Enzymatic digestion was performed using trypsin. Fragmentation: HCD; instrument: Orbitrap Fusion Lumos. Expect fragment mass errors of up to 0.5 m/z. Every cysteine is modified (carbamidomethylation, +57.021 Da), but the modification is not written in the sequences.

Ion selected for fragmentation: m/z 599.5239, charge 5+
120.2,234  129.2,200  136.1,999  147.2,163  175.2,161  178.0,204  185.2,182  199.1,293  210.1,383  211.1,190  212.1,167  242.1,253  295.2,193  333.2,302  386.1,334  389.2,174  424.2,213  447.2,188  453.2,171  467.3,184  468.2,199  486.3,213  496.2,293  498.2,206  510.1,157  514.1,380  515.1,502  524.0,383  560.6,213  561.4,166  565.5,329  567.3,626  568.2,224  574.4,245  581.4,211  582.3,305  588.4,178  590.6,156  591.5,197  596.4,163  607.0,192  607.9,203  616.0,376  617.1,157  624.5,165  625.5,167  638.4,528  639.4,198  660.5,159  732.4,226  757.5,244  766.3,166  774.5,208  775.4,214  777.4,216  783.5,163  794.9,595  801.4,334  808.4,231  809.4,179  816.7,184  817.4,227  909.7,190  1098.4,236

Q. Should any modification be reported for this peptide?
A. No modification to report.

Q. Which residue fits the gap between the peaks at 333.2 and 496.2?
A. The step is 163.0; tyrosine (Y) has residue mass 163.1 and matches it.

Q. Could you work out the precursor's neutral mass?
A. Evaluating 5 × (m/z − 1.00728) gives 2992.583 Da.

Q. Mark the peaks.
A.
147.2  y1
333.2  y3
496.2  y4
567.3  y5
638.4  y6
801.4  y7
817.4  y14(2+)
242.1  b2
467.3  b8(2+)
524.0  b9(2+)
574.4  b10(2+)
909.7  b16(2+)
129.2  y1-18
136.1  immonium Y
568.2  y5 13C
639.4  y6 13C

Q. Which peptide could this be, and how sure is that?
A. LQLKHLSLLTTLSNRVCSQYAAYGEK, 0.99